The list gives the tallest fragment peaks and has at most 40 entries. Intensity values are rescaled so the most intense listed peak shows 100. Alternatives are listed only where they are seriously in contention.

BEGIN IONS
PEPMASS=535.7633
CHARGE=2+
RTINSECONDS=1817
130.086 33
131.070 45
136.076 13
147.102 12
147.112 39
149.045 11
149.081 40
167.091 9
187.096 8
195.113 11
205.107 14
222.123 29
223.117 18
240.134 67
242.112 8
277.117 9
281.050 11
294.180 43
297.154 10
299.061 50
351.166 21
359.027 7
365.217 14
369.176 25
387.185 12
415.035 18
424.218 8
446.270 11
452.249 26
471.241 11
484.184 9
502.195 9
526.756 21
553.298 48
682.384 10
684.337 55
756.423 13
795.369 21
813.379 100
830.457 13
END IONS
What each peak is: 130.086 y1-NH3+, 147.112 y1+, 240.134 b2-H2O+, 294.180 y2+, 365.217 y3+, 369.176 b3-H2O+, 387.185 b3+, 452.249 y4+, 471.241 y8++, 526.756 precursor-H2O++, 553.298 y5+, 684.337 y6+, 795.369 y7-H2O+, 813.379 y7+
Top candidate: EKEMTSAFK (secure)
Chemical formula: C46H75N11O16S
Theoretical neutral mass: 1069.5114 Da
Share of listed intensity explained: 55%
Species: Mus musculus
Measured neutral mass: 1069.512 Da
Order not shown by the fragments: none

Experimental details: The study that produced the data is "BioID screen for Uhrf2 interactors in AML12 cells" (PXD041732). Taxonomy: Mus musculus. Cells lysed in BioID buffer; biotinylated proteins captured on streptavidin Dynabeads, washed, on-bead trypsin digestion overnight; peptides in 3% acetonitrile/0.1% formic acid analysed by LC-MS/MS on a Q Exactive HF. Experimental condition: strain: AML12; material: hepatocyte cell line cells; genotype: doxycycline-inducible Uhrf2-BioID; treatment: doxycycline + MG-132; dose: doxycycline 10 ug/ml, MG-132 5 uM; medium: DMEM, 10% FBS, 1% penicillin/streptomycin, 50 uM biotin; extract: streptavidin pull-down of biotinylated proteins. The protease here was trypsin. Spectrometer: Q Exactive HF.